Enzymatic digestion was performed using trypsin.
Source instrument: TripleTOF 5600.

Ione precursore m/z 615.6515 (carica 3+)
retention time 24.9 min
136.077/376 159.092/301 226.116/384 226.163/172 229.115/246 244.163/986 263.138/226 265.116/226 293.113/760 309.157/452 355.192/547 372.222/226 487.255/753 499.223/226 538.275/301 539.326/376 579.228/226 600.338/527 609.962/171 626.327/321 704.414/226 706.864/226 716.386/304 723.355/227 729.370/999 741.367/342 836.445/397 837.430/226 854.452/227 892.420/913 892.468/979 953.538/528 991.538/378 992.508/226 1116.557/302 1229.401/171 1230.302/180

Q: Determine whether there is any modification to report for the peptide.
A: Negative.

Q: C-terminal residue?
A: K, that is, lysine.

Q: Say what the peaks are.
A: imm Y (136.077), imm W (159.092), int. QP (226.116), b2 (229.115), y2 (244.163), int. VY (263.138), int. YE-CO (265.116), int. YE (293.113), y3-NH3 (355.192), y3 (372.222), y4 (487.255), y5 (600.338), y13-H2O++ (706.864), b7-H2O (723.355), y6 (729.370), b7 (741.367), b8-H2O (836.445), b8 (854.452), b10 (1116.557)

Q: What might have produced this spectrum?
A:
* LDWPAGTIVYEIDQPK, probability 0.99